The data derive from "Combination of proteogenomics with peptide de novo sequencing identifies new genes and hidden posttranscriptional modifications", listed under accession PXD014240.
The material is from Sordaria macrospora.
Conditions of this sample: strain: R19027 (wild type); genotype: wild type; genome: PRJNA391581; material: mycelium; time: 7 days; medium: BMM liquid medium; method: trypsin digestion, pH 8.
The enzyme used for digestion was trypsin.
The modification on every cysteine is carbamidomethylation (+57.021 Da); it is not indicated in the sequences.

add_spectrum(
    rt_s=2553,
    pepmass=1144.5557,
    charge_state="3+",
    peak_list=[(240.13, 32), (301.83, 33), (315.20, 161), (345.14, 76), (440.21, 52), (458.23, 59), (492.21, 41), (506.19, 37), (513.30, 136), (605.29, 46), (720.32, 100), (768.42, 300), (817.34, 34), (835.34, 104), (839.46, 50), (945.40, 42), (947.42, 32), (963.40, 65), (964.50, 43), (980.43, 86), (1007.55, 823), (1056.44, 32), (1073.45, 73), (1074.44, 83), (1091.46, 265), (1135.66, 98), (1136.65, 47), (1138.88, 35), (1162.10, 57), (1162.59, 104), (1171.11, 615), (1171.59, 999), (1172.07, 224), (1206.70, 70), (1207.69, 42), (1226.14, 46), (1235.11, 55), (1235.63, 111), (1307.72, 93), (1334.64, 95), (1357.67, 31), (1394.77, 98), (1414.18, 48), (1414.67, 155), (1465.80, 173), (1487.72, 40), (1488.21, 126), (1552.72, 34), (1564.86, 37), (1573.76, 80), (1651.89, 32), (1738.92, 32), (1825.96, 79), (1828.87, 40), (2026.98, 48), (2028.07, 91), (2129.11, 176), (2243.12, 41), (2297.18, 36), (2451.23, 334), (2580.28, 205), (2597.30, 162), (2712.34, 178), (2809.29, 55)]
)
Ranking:
#1 IGSAEFDDQQPDTTTSSSVASTAKPAAPSAPTPAK - very high, 99%
PTMs: none
Formula: C145H231N39O57
Theoretical neutral mass: 3430.6376 Da
Error: +2.2 ppm
Explained intensity: 71%
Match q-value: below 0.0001
From protein: SGT1 protein (SMACR_03192, A0A8S9A196)
Organism: Sordaria macrospora
Annotation:
240.13  b3-H2O
315.20  y3
345.14  int. GSAE
440.21  b5-H2O
458.23  b5
506.19  int. FDDQ
513.30  y5
605.29  b6
720.32  b7
768.42  y8
817.34  b8-H2O
835.34  b8
839.46  y9
945.40  b9-H2O
963.40  b9
1007.55  y11
1073.45  b10-H2O
1074.44  b10-NH3
1091.46  b10
1135.66  y12
1138.88  parent-NH3³⁺
1162.10  y25-H2O²⁺
1162.59  y25-NH3²⁺
1171.11  y25²⁺
1206.70  y13
1226.14  y26-H2O²⁺
1235.11  y26²⁺
1307.72  y14
1394.77  y15
1414.18  y29²⁺
1465.80  y16
1487.72  y30²⁺
1488.21  y30²⁺ iso1
1564.86  y17
1651.89  y18
1738.92  y19
1825.96  y20
2028.07  y22
2129.11  y23
2451.23  y26-H2O
2580.28  y27-NH3
2597.30  y27
2712.34  y28